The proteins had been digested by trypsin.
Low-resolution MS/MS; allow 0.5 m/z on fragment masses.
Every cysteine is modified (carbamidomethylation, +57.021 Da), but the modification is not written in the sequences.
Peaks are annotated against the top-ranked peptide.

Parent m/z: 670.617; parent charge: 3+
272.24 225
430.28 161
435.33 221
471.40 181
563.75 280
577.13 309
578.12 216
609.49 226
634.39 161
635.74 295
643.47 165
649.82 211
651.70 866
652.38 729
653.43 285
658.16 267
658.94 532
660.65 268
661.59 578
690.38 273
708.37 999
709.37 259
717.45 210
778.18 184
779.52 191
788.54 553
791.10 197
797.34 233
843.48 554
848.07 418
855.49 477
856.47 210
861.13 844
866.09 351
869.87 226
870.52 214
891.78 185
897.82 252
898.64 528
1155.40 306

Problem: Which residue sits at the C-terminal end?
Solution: Arginine [R].

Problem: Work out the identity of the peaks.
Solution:
y2	272.24
y3	435.33
y6	708.37
y7	855.49
y12++	717.45
y13++	791.10
b4	430.28
b5	577.13
b6	634.39
b7	797.34
b10	1155.40
b11++	651.70
b14++	788.54
b15++	869.87
y6-H2O	690.38
b15-H2O++	861.13
b14-H2O++ or b7-H2O	779.52
y6 isotope	709.37
y7 isotope	856.47

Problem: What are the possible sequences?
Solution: M(+15.99)NPAFGYDDQFGDTYPR, high, 99%